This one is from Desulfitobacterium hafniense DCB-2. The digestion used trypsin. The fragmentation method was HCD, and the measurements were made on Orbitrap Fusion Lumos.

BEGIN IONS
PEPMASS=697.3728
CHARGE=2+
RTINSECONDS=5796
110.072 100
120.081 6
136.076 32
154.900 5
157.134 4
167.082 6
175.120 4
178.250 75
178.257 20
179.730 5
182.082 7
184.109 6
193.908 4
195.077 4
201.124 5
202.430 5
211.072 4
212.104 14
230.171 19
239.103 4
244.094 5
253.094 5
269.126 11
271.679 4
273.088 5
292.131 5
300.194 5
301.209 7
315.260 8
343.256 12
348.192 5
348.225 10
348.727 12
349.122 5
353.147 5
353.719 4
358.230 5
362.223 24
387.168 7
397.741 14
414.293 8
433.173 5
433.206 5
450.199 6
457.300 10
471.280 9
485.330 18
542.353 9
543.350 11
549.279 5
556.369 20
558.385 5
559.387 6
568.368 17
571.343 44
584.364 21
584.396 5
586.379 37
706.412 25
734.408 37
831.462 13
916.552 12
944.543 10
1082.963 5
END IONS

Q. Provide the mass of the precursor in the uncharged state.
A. A neutral mass of 1392.731 Da follows from (m/z − 1.00728) × 2.

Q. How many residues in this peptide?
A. It contains 10 residues.

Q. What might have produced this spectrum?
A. (+229.16)-LNNYPLPNGY
Match confidence: confident

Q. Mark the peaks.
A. {"136.076": "Y immonium", "182.082": "y1", "230.171": "tag ion", "239.103": "y2", "269.126": "int PNG", "315.260": "a1", "343.256": "b1", "353.147": "y3", "433.173": "y4-NH3", "450.199": "y4", "457.300": "b2", "543.350": "a3", "571.343": "b3", "706.412": "a4", "734.408": "b4", "831.462": "b5", "916.552": "a6", "944.543": "b6"}

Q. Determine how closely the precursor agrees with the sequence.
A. The expected m/z is 697.3693, making the error +5.0 ppm.